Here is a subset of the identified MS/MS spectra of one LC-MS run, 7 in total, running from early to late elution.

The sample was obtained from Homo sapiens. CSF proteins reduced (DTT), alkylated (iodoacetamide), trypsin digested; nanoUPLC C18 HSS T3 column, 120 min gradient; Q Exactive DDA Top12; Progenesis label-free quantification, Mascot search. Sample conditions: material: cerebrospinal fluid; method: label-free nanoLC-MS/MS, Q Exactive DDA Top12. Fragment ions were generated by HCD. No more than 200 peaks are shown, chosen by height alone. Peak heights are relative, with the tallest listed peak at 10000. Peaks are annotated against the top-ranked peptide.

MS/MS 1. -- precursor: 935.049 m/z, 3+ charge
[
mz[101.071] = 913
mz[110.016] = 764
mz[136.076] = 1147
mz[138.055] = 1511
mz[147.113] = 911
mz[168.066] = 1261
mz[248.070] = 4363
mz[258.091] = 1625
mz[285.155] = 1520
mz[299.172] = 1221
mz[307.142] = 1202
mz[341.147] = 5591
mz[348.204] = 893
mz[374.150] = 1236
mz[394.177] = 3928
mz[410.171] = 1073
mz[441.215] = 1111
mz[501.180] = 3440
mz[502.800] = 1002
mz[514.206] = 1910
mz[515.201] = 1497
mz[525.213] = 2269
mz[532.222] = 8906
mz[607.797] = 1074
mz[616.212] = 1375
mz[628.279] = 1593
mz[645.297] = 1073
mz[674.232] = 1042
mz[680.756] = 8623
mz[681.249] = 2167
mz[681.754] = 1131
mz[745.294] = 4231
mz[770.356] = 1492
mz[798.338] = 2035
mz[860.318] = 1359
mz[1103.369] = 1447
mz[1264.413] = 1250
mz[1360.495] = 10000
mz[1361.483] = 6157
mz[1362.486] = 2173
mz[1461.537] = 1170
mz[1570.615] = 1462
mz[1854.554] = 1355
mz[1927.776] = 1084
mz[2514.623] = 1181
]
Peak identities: y1 = 147.11; y2 = 307.14; y3 = 394.18; y4 = 525.21; y6 = 745.29; y7 = 860.32; y11 = 1360.50; y11^2+ = 680.76; y13 = 1570.62; b2 = 248.07; b5 = 532.22; b6 = 645.30; y16-H2O = 1927.78; b5-H2O = 514.21; b5-NH3 = 515.20; b6-NH3 = 628.28; int PC(cam) = 258.09; int VNA = 285.16; int NAI = 299.17; int PDQ = 341.15; int C(cam)VN = 374.15; immonium Q = 101.07; immonium Y = 136.08
Ranking: {"SC(cam)VNAIPDQC(cam)SPLPC(cam)NEDGYMSC(cam)K via the M+1 peak": "90%"}

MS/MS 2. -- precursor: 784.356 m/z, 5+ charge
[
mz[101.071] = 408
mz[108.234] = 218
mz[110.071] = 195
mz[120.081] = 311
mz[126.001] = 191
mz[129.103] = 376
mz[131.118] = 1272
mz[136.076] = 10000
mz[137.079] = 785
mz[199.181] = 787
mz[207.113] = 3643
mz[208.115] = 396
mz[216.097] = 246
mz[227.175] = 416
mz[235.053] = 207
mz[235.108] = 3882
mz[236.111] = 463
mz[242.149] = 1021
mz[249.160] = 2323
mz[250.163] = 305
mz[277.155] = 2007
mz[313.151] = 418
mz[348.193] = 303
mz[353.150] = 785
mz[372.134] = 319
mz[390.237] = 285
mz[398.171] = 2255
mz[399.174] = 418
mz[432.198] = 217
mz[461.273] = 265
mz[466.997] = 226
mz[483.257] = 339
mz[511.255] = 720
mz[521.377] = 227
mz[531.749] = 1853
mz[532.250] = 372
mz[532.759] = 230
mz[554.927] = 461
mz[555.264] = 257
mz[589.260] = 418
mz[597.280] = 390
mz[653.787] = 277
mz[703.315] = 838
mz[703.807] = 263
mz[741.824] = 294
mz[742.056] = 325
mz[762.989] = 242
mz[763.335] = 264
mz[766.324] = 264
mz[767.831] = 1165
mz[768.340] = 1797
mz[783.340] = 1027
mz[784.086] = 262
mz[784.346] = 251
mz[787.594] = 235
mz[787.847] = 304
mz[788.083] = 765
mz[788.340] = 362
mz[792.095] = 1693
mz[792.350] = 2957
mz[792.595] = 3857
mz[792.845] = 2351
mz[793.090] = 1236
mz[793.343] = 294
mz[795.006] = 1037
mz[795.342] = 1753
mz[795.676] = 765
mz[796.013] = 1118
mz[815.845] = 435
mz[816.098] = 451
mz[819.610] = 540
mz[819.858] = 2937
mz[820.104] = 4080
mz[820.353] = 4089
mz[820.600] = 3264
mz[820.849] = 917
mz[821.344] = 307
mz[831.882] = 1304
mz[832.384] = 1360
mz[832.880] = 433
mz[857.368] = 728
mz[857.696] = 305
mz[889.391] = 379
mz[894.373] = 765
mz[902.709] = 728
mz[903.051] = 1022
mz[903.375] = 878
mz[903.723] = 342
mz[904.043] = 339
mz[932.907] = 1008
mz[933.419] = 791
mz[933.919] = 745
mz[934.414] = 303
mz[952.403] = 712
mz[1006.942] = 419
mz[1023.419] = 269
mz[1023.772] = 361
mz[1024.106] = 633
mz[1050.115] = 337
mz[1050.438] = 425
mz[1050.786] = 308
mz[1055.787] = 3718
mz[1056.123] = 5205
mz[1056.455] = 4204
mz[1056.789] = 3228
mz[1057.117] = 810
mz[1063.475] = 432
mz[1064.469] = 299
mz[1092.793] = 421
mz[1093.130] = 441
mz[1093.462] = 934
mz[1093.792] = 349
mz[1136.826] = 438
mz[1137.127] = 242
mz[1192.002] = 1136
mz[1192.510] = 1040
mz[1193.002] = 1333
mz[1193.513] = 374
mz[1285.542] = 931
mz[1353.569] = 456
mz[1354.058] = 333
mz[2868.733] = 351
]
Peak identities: y3 = 432.20; y8^2+ = 531.75; y9^2+ = 589.26; y10^2+ = 653.79; y11^2+ = 703.32; y12^2+ = 767.83; y13^2+ = 831.88; y13^3+ = 554.93; y14^2+ = 889.39; y15^2+ = 932.91; y17^2+ = 1063.48; y19^2+ = 1192.00; y19^3+ = 795.01; y22^2+ = 1353.57; y22^3+ = 902.71; y25^3+ = 1023.42; y26^3+ = 1055.79; b2 = 235.11; b3 = 398.17; b4 = 511.26; b24^3+ = 952.40; a2 = 207.11; a4 = 483.26; int LL-CO = 199.18; int SQ = 216.10; int LL = 227.18; int LQ = 242.15; int YL-CO = 249.16; int YL = 277.16; int QPS = 313.15; int PC(cam)N = 372.13; int YLL = 390.24; int AYLL = 461.27; immonium Q = 101.07; immonium H = 110.07; immonium F = 120.08; immonium Y = 136.08; immonium Y isotope = 137.08; a2 isotope = 208.12; b2 isotope = 236.11; int YL-CO isotope = 250.16; b3 isotope = 399.17; y8^2+ isotope = 532.25; y13^3+ isotope = 555.26; y12^2+ isotope = 768.34; y19^3+ isotope = 795.34; y19^3+ 2nd isotope = 795.68; y19^3+ 3rd isotope = 796.01; y13^2+ isotope = 832.38; y13^2+ 2nd isotope = 832.88; y22^3+ isotope = 903.05; y26^3+ isotope = 1056.12; y26^3+ 2nd isotope = 1056.46; y26^3+ 3rd isotope = 1056.79; y19^2+ isotope = 1192.51; y19^2+ 2nd isotope = 1193.00; y19^2+ 3rd isotope = 1193.51
Ranking: {"YAYLLQPSQFHGEPC(cam)NFSDKEVEDC(cam)VTNRPC(cam)R via the M+1 peak": "90%"}

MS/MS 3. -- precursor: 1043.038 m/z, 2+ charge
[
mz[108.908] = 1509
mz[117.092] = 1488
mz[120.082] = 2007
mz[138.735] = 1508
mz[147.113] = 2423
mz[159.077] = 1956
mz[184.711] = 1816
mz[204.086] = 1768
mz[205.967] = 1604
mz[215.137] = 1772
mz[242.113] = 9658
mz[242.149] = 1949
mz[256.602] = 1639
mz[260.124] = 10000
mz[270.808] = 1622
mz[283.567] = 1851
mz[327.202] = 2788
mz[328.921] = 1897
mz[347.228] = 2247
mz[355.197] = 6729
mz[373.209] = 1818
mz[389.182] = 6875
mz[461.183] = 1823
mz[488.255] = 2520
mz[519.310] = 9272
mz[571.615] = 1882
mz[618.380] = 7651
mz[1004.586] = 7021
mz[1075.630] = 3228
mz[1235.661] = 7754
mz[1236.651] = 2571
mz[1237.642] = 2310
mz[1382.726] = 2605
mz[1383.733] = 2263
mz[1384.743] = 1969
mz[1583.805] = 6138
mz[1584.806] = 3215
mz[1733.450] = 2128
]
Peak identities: y1 = 147.11; y3 = 347.23; y5 = 519.31; y6 = 618.38; y10 = 1004.59; y11 = 1075.63; y12 = 1235.66; y13 = 1382.73; y15 = 1583.81; b2 = 159.08; b3 = 260.12; b4 = 373.21; b3-H2O = 242.11; b4-H2O = 355.20; int TL = 215.14; int LQ = 242.15; immonium F = 120.08; y13 isotope = 1383.73; y13 2nd isotope = 1384.74; y15 isotope = 1584.81
Ranking: {"TGTLQSNFC(cam)ASSLVVTATVK via the M+1 peak": "90%"}

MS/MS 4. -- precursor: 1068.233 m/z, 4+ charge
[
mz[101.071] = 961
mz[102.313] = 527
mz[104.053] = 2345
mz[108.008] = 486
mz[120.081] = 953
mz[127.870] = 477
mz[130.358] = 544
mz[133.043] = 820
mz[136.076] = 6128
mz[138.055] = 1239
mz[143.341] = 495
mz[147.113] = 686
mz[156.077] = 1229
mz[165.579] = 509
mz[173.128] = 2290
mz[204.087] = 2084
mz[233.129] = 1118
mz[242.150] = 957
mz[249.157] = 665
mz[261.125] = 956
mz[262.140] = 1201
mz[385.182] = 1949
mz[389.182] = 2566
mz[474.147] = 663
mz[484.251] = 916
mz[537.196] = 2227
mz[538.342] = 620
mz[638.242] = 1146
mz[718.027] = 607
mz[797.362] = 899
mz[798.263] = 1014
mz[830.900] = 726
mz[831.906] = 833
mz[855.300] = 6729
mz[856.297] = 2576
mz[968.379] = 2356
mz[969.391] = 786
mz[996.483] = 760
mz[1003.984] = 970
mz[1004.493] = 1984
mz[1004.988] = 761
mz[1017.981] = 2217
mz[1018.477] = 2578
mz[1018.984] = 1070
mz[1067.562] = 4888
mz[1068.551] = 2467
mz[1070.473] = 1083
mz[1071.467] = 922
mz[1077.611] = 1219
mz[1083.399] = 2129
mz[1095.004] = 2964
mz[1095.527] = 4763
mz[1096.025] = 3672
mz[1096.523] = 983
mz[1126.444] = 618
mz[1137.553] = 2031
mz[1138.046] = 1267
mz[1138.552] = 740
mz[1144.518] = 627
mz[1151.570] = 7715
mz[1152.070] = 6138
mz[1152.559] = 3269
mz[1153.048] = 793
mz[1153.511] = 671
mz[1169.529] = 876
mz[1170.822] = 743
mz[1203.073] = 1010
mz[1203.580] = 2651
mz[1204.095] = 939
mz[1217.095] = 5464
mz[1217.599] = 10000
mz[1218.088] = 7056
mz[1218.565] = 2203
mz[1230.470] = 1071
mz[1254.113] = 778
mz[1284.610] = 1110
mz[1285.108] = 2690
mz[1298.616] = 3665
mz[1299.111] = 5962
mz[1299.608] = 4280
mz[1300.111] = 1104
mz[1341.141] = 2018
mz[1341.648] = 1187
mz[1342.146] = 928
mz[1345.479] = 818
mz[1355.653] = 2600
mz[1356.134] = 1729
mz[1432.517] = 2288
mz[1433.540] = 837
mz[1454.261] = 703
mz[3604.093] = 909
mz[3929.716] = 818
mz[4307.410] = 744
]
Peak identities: y1 = 147.11; y2 = 262.14; y4 = 537.20; y5 = 638.24; y6 = 798.26; y7 = 855.30; y8 = 968.38; y9 = 1083.40; y10 = 1230.47; y11 = 1345.48; y12 = 1432.52; b14^2+ = 830.90; b17^2+ = 1017.98; b19^2+ = 1095.00; b20^2+ = 1151.57; b21^2+ = 1217.10; b22^2+ = 1298.62; int YP-CO = 233.13; int LQ = 242.15; int YP = 261.13; immonium Q = 101.07; immonium M = 104.05; immonium F = 120.08; immonium C(cam) = 133.04; immonium Y = 136.08; y7 isotope = 856.30; b17^2+ isotope = 1018.48; b17^2+ 2nd isotope = 1018.98; b20^2+ isotope = 1152.07; b21^2+ isotope = 1217.60; b22^2+ isotope = 1299.11; b22^2+ 2nd isotope = 1299.61; b22^2+ 3rd isotope = 1300.11
Ranking: {"TNTFRPTMPEEVTRPNYPGIMYLQSDFDLGC(cam)TC(cam)DDK via the M+1 peak": "90%"}

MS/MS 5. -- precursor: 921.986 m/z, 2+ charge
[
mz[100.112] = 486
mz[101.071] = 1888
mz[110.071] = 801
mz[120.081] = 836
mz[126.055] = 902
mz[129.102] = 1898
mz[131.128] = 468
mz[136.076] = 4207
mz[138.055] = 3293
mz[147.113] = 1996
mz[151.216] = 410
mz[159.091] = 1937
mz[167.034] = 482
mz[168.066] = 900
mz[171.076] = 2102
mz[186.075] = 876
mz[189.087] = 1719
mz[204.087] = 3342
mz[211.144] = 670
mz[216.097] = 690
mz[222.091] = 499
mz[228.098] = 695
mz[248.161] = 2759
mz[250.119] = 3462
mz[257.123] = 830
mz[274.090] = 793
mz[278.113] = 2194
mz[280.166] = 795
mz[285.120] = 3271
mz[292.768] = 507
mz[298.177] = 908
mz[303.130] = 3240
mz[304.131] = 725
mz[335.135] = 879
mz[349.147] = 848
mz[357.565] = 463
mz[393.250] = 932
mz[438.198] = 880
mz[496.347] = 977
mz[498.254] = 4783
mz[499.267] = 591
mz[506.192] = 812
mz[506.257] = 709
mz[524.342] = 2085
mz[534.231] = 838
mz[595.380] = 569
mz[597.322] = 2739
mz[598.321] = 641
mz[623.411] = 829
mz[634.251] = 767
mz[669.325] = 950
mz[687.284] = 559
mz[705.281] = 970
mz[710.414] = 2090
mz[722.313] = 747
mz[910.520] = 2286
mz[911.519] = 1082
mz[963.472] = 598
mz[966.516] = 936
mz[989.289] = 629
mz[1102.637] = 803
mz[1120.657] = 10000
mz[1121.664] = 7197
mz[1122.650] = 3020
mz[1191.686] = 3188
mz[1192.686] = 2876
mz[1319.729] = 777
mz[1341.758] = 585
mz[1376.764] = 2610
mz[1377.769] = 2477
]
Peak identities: y1 = 147.11; y2 = 248.16; y4 = 498.25; y5 = 597.32; y6 = 710.41; y8 = 910.52; y10 = 1120.66; y11 = 1191.69; y13 = 1376.76; b2 = 189.09; b3 = 303.13; b7 = 722.31; y1-H2O = 129.10; y10-H2O = 1102.64; b2-H2O = 171.08; b3-H2O = 285.12; b5-NH3 = 506.19; b6-NH3 = 634.25; b7-NH3 = 705.28; int PL = 211.14; int TN = 216.10; int NY-CO = 250.12; int GQA = 257.12; int NY = 278.11; int PLS-H2O = 280.17; int PLS = 298.18; int NYG = 335.14; int YGQ = 349.15; int PLSLL = 524.34; int PLSLLV = 623.41; immonium Q = 101.07; immonium Y = 136.08; b3 isotope = 304.13; y5 isotope = 598.32; y8 isotope = 911.52; y10 isotope = 1121.66; y11 isotope = 1192.69; y13 isotope = 1377.77
Ranking: {"STNYGQAPLSLLVSYTK via the M+1 peak": "90%"}

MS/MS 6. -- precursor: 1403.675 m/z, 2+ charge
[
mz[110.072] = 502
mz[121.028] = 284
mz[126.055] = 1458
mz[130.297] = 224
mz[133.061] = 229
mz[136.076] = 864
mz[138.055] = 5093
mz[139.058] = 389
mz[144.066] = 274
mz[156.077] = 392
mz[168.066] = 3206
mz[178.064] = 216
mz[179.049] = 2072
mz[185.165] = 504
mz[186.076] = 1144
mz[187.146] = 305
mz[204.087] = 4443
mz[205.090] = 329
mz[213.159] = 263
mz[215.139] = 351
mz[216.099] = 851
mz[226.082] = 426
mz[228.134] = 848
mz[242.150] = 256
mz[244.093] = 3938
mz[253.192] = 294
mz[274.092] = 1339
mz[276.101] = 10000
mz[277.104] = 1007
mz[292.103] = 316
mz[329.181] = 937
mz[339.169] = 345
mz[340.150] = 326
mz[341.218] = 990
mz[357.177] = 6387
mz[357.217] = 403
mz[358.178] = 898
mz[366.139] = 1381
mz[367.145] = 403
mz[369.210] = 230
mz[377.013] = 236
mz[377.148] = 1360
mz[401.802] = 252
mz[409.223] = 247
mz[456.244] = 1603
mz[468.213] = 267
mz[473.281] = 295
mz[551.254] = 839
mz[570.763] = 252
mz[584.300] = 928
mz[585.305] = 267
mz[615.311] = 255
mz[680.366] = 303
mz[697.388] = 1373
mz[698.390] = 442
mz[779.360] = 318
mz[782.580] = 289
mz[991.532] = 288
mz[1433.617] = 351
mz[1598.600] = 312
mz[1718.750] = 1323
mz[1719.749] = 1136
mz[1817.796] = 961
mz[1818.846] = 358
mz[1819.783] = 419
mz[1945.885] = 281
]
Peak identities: y1 = 179.05; y2 = 276.10; y3 = 377.15; y11 = 1433.62; y14 = 1718.75; y16 = 1945.89; b2 = 244.09; b3 = 357.18; b4 = 456.24; b5 = 584.30; b6 = 697.39; b2-H2O = 226.08; b3-H2O = 339.17; b3-NH3 = 340.15; b6-NH3 = 680.37; a2 = 216.10; a3 = 329.18; int LV-CO = 185.17; int LV = 213.16; int VQ = 228.13; int QL = 242.15; int LVQ = 341.22; immonium Y = 136.08; y2 isotope = 277.10; b3 isotope = 358.18; b5 isotope = 585.31; b6 isotope = 698.39; y14 isotope = 1719.75
Ranking: {"NELVQLYQVGEVRPFYYGLC(cam)TPC(cam) via the M+1 peak": "90%"}

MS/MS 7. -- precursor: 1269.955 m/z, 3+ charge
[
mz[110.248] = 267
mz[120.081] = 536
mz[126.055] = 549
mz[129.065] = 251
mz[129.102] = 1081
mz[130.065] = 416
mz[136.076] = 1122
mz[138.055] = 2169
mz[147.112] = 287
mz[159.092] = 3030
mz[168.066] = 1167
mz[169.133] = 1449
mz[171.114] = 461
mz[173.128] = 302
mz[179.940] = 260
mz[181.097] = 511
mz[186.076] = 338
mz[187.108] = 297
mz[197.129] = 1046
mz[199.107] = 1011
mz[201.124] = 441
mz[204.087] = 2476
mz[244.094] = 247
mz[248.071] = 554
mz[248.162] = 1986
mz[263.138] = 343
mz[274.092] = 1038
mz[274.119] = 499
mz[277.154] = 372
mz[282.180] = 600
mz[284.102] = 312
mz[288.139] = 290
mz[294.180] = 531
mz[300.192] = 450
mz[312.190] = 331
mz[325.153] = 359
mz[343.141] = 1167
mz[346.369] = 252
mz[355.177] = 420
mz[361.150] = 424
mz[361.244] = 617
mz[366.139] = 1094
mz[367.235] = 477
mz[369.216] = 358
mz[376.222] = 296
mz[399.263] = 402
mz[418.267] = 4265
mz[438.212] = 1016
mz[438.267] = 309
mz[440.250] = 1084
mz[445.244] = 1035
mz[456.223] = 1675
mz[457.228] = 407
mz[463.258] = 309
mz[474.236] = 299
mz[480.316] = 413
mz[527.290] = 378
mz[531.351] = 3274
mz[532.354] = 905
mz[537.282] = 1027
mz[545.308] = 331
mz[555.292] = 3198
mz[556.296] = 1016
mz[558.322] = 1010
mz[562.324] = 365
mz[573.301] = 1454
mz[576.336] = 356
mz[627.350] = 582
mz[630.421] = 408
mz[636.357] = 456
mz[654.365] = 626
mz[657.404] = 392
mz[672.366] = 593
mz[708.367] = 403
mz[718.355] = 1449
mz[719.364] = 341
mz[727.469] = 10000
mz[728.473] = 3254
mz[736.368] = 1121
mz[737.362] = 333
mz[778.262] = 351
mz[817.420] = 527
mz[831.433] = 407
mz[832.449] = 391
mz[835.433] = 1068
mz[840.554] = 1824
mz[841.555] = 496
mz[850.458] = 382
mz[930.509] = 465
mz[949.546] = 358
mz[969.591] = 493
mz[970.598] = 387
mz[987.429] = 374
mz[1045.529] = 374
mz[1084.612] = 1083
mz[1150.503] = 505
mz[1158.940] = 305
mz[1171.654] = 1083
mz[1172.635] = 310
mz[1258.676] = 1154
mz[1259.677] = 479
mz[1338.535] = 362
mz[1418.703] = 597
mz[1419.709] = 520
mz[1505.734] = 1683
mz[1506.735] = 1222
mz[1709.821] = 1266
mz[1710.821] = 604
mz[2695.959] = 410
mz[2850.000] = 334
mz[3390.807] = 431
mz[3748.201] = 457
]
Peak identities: y1 = 147.11; y2 = 248.16; y3 = 361.24; y4 = 418.27; y5 = 531.35; y6 = 630.42; y7 = 727.47; y8 = 840.55; y9 = 969.59; y10 = 1084.61; y11 = 1171.65; y12 = 1258.68; y13 = 1418.70; y14 = 1505.73; y16 = 1709.82; b2 = 187.11; b5 = 573.30; b6 = 672.37; b7 = 835.43; y1-H2O = 129.10; y4-NH3^2+ = 201.12; b3-H2O = 355.18; b5-H2O = 555.29; b6-H2O = 654.37; b7-H2O = 817.42; b8-H2O = 930.51; a5 = 545.31; int PV-CO = 169.13; int LG = 171.11; int PT-H2O = 181.10; int PV = 197.13; int PT = 199.11; int SC(cam) = 248.07; int VY = 263.14; int SW = 274.12; int YL = 277.15; int SLV-H2O = 282.18; int LPT-H2O = 294.18; int SLV = 300.19; int LPT = 312.19; int SWS-H2O = 343.14; int SWS = 361.15; int PVLG = 367.24; int LVY = 376.22; int PTIQ = 440.25; int SWSL = 474.24; int PVLGL = 480.32; immonium F = 120.08; immonium Y = 136.08; immonium W = 159.09; y5 isotope = 532.35; b5-H2O isotope = 556.30; y7 isotope = 728.47; y8 isotope = 841.56; y9 isotope = 970.60; y12 isotope = 1259.68; y13 isotope = 1419.71; y14 isotope = 1506.74; y16 isotope = 1710.82
Ranking: {"VSWSLVYLPTIQSC(cam)WNYGFSC(cam)SSDELPVLGLTK via the M+1 peak": "90%"}